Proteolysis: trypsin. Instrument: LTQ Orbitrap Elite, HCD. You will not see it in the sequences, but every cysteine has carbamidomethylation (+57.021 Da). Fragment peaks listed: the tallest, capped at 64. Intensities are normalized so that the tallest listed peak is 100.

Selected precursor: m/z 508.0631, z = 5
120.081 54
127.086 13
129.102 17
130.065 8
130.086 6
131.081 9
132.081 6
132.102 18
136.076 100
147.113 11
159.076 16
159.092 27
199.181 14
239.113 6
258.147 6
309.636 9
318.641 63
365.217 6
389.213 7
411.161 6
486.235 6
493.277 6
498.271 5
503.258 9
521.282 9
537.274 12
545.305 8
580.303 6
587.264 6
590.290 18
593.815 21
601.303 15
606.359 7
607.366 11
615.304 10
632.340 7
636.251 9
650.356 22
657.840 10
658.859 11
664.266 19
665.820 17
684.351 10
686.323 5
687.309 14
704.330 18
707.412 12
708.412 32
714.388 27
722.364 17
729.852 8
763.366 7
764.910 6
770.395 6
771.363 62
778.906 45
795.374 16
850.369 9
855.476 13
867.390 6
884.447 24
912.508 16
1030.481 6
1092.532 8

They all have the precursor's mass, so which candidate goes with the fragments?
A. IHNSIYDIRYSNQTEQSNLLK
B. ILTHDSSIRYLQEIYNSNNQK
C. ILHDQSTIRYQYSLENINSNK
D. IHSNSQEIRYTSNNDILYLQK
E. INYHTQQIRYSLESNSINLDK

ILTHDSSIRYLQEIYNSNNQK (B).

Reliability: 99%
Peak annotations:
ion	m/z
Y immonium	136.076
b13²⁺	778.906
b12²⁺	714.388
b11²⁺	650.356
b10²⁺	593.815
y5	590.290
y6	704.330
y1-H2O	129.102
y6-NH3	687.309
a2	199.181
y1	147.113
y7-NH3	850.369
y4	503.258
y3	389.213
y1-NH3	130.086
b13-NH3²⁺	770.395
b5	580.303
y2-NH3	258.147
y4-NH3	486.235
y7	867.390
y6-H2O	686.323